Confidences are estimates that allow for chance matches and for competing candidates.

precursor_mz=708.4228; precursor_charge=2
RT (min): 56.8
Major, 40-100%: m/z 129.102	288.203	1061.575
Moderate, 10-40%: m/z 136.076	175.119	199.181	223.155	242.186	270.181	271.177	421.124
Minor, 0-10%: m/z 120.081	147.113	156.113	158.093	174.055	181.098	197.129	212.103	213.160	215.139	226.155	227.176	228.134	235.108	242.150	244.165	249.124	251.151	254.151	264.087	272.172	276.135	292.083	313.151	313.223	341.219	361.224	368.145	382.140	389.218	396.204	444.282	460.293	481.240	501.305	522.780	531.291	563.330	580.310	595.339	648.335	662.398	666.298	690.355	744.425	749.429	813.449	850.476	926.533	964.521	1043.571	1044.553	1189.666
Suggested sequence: LLKPNTSVQFLR (99%)
Mods: none
Calculated monoisotopic mass: 1414.8296 Da
Precursor error: +1.0 ppm
Share of listed intensity explained: 52%
Taxon: Homo sapiens
Neutral mass: 1414.831 Da
Order taken from the database: Q9-F10
Peaks accounted for:
ion	m/z
y1	175.12
y2	288.20
y4	563.33
y5	662.40
y6	749.43
y7	850.48
y8	964.52
y9	1061.58
y9^2	531.29
y10	1189.67
y10^2	595.34
b2	227.18
y1-NH3	158.09
y2-NH3	271.18
y9-H2O	1043.57
y9-NH3	1044.55
y9-NH3^2	522.78
a2	199.18
internal PN	212.10
internal KP	226.16
internal VQ	228.13
internal LK	242.19
internal QF	276.14
internal PNT	313.15
internal QFL	389.22
imm(F)	120.08

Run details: Derived from Homo sapiens. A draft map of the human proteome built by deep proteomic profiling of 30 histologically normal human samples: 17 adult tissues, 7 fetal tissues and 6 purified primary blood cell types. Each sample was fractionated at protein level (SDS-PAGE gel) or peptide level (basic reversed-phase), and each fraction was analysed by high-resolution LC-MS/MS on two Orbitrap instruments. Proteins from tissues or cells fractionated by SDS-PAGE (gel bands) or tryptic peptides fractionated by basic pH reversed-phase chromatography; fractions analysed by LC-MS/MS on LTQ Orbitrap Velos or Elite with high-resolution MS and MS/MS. Sample details: clinical group: histologically normal; time: fetal; material: liver; extract: basic reversed-phase peptide fractionation; method: basic reversed-phase fractionation, LTQ Orbitrap Elite; fraction: 02. Dissociation method: HCD.